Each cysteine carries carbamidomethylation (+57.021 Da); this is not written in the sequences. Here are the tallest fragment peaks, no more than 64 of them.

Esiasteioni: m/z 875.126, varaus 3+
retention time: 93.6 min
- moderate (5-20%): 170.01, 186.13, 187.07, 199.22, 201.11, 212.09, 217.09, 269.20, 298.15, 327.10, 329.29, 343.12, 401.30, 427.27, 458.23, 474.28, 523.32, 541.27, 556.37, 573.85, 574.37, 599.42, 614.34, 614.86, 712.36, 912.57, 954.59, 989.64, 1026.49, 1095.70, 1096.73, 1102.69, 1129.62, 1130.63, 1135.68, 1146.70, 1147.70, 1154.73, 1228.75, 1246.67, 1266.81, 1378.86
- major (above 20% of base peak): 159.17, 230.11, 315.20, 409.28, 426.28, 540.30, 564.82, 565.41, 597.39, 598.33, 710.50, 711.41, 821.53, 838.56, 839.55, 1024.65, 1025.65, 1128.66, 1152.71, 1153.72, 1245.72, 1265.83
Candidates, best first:
#1 DNLDKPTQFSVLLGAWQLGNPGPR, very strong
PTMs: none
Calculated mass: 2622.3554 Da
Explained intensity: 76%
Bonds covered: 16 of 23
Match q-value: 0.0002
Residues the ladder does not order: D1-N2, K5-Q8, F9-S10, G22-R24
Annotated peaks: 1152.71 -> y11, 597.39 -> y6, 426.28 -> y4, 1153.72 -> y11 isotope, 710.50 -> y7, 1024.65 -> y9, 159.17 -> immonium W, 838.56 -> y8, 1025.65 -> y9 isotope, 598.33 -> y6 isotope, 230.11 -> b2, 409.28 -> y4-NH3, 711.41 -> y7 isotope, 1128.66 -> b10-H2O, 315.20 -> a3, 540.30 -> y5, 839.55 -> y8 isotope, 1265.83 -> y12, 821.53 -> y8-NH3, 1245.72 -> b11, 1095.70 -> y10, 1146.70 -> b10, 427.27 -> y4 isotope, 1266.81 -> y12 isotope, 523.32 -> y5-NH3, 1246.67 -> b11 isotope, 1378.86 -> y13, 343.12 -> b3, 212.09 -> b2-H2O, 458.23 -> b4, 912.57 -> b8, 1135.68 -> y11-NH3, 329.29 -> y3, 1147.70 -> b10 isotope, 1228.75 -> b11-NH3, 573.85 -> b10²⁺

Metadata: The proteins were cleaved with trypsin. The technique used to fragment the peptides was HCD. Low-resolution MS/MS; allow 0.5 m/z on fragment masses.